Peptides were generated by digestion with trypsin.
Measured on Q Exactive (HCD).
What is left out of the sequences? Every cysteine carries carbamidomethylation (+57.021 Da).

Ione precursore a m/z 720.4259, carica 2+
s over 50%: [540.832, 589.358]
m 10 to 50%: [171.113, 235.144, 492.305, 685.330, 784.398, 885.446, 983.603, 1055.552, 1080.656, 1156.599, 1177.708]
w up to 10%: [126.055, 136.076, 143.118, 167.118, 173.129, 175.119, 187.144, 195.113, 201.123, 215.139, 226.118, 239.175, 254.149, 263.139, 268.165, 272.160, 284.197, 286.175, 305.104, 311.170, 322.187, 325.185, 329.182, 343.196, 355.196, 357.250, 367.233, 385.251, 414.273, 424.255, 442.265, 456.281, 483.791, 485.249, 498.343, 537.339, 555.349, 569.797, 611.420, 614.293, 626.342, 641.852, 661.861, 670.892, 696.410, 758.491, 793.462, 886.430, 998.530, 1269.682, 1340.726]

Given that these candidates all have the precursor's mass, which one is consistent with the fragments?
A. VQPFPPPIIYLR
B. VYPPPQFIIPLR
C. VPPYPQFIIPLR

Selected: B, VYPPPQFIIPLR.

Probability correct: 99%
Fragment assignments: 589.358 y10++ | 540.832 y9++ | 983.603 y8 | 492.305 y8++ | 1080.656 y9 | 235.144 a2 | 1177.708 y10 | 263.139 b2 | 136.076 Imm-Y | 758.491 y6 | 175.119 y1 | 226.118 int PQ | 195.113 int PP | 167.118 int PP-CO | 611.420 y5 | 498.343 y4 | 483.791 y8-NH3++ | 696.410 int PPQFII | 670.892 y11++
Probable second peptide in the scan: VALTGLTVAEYFR (2+, m/z 720.40): 171.113 b2 | 284.197 b3 | 322.187 y2 | 442.265 b5 | 485.249 y3 | 555.349 b6 | 614.293 y4 | 685.330 y5 | 784.398 y6 | 885.446 y7 | 998.530 y8 | 1055.552 y9 | 1156.599 y10 | 1269.682 y11 | 1340.726 y12